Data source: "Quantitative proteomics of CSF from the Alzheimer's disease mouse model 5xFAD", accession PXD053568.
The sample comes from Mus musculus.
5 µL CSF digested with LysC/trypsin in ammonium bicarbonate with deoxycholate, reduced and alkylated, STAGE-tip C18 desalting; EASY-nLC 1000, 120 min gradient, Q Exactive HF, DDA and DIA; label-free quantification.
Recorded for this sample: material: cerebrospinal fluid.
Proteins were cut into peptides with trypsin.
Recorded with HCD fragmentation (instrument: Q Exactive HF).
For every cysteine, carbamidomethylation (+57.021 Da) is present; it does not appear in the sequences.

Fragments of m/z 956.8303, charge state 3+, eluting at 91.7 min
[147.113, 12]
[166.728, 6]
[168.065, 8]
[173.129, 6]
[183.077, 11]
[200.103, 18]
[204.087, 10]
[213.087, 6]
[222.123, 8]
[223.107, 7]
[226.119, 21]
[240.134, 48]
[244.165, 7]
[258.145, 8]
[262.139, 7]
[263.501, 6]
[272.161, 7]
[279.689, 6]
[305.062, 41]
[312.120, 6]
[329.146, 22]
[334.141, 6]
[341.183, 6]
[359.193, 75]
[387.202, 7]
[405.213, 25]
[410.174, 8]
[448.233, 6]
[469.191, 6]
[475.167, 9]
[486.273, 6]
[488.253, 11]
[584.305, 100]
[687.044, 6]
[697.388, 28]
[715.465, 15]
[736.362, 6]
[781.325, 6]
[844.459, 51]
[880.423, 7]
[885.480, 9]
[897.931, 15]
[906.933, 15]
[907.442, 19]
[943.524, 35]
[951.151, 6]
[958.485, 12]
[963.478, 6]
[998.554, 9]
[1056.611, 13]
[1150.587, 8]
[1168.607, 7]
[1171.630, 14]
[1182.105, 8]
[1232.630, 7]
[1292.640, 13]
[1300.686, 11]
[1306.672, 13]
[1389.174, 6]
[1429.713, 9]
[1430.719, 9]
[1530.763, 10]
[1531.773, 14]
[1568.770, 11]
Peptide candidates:
1) EKFTTFSKAQGLTEEDIVFLPQPDK 0.99
Mods: none; Theoretical neutral mass: 2867.4593 Da; Precursor mass error: +3.4 ppm; Bond coverage: 16 of 24; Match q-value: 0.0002; Measured neutral mass: 2867.469 Da
Assignments: y5 584.305 | y3 359.193 | y7 844.459 | b2-H2O 240.134 | y8 943.524 | y6 697.388 | b3 405.213 | int(PQ) 226.119 | b16(2+) iso1 907.442 | int(AQ) 200.103 | b16-H2O(2+) 897.931 | b16(2+) 906.933 | y10 1171.630 | y13 iso1 1531.773 | y9 1056.611 | y1 147.113 | b4-H2O 488.253 | y11 1300.686 | b14 1568.770 | y13 1530.763 | y12 iso1 1430.719 | int(TEED) 475.167 | y12 1429.713 | b10-H2O 1150.587 | b2 258.145 | y21(2+) 1182.105 | b3-H2O 387.202 | y2 262.139 | int(GLT) 272.161 | y22(2+) 1232.630 | b10 1168.607 | y3-H2O 341.183 | int(FLPQ) 486.273 | precursor-NH3(3+) 951.151 | b17(2+) 963.478 | b6-H2O 736.362 | int(PD) 213.087